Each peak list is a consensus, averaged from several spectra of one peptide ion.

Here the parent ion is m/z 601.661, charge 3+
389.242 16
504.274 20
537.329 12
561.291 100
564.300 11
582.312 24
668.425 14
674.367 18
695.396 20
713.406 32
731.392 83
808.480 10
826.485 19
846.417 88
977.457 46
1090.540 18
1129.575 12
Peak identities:
389.242  y3
504.274  y4
561.291  y5
674.367  y6
731.392  y7
846.417  y8
977.457  y9
1090.540  y10
713.406  b8
826.485  b9
1129.575  b12
582.312  b7-H2O
695.396  b8-H2O
808.480  b9-H2O
Top candidate: SAIGIGTLLMDGLGDTIR
Match probability: 90%
Monoisotopic mass: 1801.9608 Da | Matched intensity: 93% | Bonds covered: 8 of 17 | Order not fixed by the main ion series: S1-L8, T16-R18

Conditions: Sample species: Zea mays. Fragmentation used: CID.